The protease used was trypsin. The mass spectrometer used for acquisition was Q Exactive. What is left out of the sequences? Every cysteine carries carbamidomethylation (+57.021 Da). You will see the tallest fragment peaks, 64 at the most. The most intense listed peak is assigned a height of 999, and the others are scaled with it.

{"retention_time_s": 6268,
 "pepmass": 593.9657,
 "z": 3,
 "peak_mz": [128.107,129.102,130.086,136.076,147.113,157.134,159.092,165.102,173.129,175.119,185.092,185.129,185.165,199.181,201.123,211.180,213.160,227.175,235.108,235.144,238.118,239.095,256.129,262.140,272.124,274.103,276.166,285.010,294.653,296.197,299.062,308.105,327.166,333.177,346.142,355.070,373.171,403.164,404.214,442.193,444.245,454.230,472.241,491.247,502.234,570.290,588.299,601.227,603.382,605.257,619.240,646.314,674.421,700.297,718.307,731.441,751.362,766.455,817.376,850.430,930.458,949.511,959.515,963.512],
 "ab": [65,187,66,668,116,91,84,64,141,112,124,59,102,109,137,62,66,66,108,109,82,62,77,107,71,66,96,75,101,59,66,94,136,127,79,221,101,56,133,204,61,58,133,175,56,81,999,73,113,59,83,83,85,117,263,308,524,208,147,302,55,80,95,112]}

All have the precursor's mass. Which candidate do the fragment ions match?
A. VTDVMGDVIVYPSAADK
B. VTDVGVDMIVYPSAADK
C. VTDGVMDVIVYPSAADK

VTDGVMDVIVYPSAADK, listed as C. Compare the matched b and y ions: 14 for A, 14 for B and 16 for C.

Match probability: 99%
Peak identities: y1-H2O = 129.102, y1-NH3 = 130.086, immonium Y = 136.076, y1 = 147.113, a2 = 173.129, int. PS = 185.092, int. VI-CO = 185.165, b2 = 201.123, int. VI = 213.160, int. PSA-H2O = 238.118, int. PSA = 256.129, y2 = 262.140, int. DGV = 272.124, int. TDG = 274.103, y6++ = 294.653, int. PSAA = 327.166, y3 = 333.177, int. VMD = 346.142, b4 = 373.171, int. DGVM = 403.164, y4 = 404.214, int. PSAAD = 442.193, a5 = 444.245, b5-H2O = 454.230, b5 = 472.241, y5 = 491.247, y6-H2O = 570.290, y6 = 588.299, y12-NH3++ = 646.314, b7-H2O = 700.297, b7 = 718.307, y7 = 751.362, b8 = 817.376, y8 = 850.430, b9 = 930.458, y9 = 963.512